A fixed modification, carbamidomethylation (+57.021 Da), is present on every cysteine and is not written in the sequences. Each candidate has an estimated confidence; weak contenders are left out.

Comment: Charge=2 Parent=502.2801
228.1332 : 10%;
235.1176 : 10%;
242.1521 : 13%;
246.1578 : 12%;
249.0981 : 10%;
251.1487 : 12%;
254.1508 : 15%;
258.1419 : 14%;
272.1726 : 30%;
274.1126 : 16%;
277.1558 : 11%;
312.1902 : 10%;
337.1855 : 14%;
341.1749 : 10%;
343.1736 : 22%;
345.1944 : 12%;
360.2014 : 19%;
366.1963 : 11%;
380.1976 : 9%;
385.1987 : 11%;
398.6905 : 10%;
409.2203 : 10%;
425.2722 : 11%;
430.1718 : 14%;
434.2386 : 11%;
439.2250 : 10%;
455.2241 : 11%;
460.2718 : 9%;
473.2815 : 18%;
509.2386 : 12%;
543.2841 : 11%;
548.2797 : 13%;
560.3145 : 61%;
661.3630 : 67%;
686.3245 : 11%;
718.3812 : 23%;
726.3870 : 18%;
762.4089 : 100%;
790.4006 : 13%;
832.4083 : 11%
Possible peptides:
* AGITTSLNAR | 99%
Elemental formula: C41H74N14O15
Calculated monoisotopic mass: 1002.5458 Da
Matched intensity: 46%
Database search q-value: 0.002
Source protein: DNA replication licensing factor MCM7 (MCM7, P43299)
Position in protein: 467-476
Stretches of unproven order: A1-I3, A9-R10
Labelled peaks: 246.1578 is y2+ | 360.2014 is y3+ | 473.2815 is y4+ | 560.3145 is y5+ | 661.3630 is y6+ | 762.4089 is y7+ | 242.1521 is b3+ | 343.1736 is y3-NH3+ | 543.2841 is y5-NH3+ | 228.1332 is internal LN

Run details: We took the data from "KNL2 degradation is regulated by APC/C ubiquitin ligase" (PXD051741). Sample source (organism): Arabidopsis thaliana. Proteins were cut into peptides with trypsin. The data come from maXis.